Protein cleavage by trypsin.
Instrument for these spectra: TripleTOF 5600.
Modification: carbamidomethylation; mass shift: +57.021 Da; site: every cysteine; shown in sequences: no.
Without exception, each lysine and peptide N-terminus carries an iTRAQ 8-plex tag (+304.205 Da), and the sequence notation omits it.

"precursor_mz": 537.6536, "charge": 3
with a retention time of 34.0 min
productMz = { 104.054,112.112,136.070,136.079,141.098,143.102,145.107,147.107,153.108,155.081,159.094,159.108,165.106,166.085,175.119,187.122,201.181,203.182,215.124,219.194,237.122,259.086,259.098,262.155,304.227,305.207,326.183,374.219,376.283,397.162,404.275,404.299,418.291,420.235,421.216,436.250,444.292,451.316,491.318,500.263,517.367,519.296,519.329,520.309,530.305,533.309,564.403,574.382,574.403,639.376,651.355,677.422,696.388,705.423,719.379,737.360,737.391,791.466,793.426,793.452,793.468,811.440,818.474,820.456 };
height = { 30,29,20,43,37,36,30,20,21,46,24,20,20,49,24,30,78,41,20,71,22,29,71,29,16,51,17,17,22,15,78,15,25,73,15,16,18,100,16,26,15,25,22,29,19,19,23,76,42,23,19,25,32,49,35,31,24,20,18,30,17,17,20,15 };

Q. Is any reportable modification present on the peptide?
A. None.

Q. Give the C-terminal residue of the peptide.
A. Lysine (K)

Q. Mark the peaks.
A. 451.316 y1 +K, 639.376 y3 +MG, 696.388 y4 +G, 793.452 y5 +P, 519.296 y7^2 +MI, 404.275 b1 +V, 517.367 b2 +I, 574.382 b3 +G, 705.423 b4 +M, 491.318 y2-NH3, 376.283 a1, 104.054 immonium M

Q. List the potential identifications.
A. VIGMIPGMGK (0.99)

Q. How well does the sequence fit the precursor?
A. The theoretical value, m/z 537.6576, yields a relative error of -7.4 ppm.

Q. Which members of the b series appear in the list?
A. b1, b2, b3 and b4.

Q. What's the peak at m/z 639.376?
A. m/z 639.376 represents y3, namely the last 3 residues (MGK), charge 1+.

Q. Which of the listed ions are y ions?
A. y1, y3, y4, y5 and y7.